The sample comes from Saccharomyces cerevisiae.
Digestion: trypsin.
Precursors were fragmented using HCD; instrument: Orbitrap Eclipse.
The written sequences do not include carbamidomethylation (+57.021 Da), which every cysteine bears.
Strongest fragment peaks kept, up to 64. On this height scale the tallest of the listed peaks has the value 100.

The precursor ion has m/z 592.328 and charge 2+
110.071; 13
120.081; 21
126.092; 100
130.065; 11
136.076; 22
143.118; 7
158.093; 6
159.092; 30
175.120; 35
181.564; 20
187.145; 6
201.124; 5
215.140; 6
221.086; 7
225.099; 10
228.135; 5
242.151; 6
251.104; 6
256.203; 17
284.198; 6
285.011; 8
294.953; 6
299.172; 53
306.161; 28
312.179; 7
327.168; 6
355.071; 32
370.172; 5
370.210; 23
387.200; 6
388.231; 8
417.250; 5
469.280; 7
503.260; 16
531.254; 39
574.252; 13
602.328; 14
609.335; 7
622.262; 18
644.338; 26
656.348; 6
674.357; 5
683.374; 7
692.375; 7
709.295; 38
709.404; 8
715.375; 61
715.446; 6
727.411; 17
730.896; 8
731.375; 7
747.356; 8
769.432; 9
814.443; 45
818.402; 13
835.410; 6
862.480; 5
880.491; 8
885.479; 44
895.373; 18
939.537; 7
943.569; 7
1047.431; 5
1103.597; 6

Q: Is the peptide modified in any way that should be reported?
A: Affirmative: acetylation on K3.

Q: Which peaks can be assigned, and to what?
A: y1 +R = 175.120; y3 +PD = 387.200; y5 +GS = 531.254; y6 +L = 644.338; y7 +A = 715.375; y8 +V = 814.443; y9 +A = 885.479; b3 +AGK[Acetyl] = 299.172; b4 +A = 370.210; b5 +V = 469.280; y1-NH3 = 158.093; y3-NH3 = 370.172; internal AVA = 242.151; internal VAL = 284.198; Imm-K(ac)-NH3 = 126.092; Imm-K(ac) = 143.118

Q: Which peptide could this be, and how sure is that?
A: AGK[Acetyl]AVALGSPDR (confidence 98%)

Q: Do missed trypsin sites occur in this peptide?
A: None.

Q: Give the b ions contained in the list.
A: b3, b4 and b5.

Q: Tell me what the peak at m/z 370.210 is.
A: m/z 370.210: b4, the first 4 residues (AGKA), charge 1+.

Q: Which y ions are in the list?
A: y1, y3, y5, y6, y7, y8 and y9.